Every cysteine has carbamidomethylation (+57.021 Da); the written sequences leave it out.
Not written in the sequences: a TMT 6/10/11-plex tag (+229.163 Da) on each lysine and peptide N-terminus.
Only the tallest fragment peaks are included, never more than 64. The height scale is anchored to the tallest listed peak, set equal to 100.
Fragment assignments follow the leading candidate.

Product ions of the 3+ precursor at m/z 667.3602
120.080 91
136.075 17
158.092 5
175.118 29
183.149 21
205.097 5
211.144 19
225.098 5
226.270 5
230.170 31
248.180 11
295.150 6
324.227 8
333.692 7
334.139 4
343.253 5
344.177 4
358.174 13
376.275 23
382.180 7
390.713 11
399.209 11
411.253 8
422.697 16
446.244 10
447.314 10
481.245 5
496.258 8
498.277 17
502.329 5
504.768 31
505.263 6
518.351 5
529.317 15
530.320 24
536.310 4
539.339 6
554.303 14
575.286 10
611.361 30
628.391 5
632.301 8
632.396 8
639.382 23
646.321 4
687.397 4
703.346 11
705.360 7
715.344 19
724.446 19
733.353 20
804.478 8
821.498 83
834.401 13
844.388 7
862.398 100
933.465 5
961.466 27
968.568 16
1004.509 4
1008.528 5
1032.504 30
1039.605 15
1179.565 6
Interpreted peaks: {"F immonium": 120.080, "y(1)-NH3": 158.092, "y(1)": 175.118, "internal PL-CO": 183.149, "internal PL": 211.144, "internal SH": 225.098, "whole tag": 230.170, "y(2)-NH3": 295.150, "internal PLL": 324.227, "y(3)-NH3": 382.180, "y(3)": 399.209, "y(7)++": 411.253, "b(2)": 446.244, "y(4)": 498.277, "b(3)": 575.286, "y(5)": 611.361, "a(5)": 705.360, "b(5)-H2O": 715.344, "y(6)": 724.446, "b(5)": 733.353, "y(7)-NH3": 804.478, "y(7)": 821.498, "a(6)": 834.401, "b(6)-H2O": 844.388, "b(6)": 862.398, "a(7)": 933.465, "b(7)": 961.466, "y(8)": 968.568, "a(8)": 1004.509, "b(8)": 1032.504, "y(9)": 1039.605, "b(9)": 1179.565}
Best match: TDEGTEVAFPLLVSHR
Estimated confidence: 99%
Elemental formula: C86[13C]4H143N22[15N]O28; Precursor error: +0.5 ppm; Matched intensity: 68%; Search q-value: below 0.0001; Source protein: BRCA2-interacting transcriptional repressor EMSY (EMSY, Q7Z589); Protein positions: 841-856; Residues the ladder does not order: T1-D2, G4-T5, S14-H15

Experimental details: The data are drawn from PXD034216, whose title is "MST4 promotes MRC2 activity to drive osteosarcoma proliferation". The sample was obtained from Homo sapiens. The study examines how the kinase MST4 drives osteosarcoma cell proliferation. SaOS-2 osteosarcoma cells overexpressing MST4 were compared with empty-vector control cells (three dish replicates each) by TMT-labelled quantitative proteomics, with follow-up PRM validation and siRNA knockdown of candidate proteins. Sample conditions: strain: SaOS-2; material: osteosarcoma cells; tmt mix: MST4 overexpression and empty vector control, three replicates each. Digest: trypsin. MS instrument: Orbitrap Fusion | fragmentation: HCD.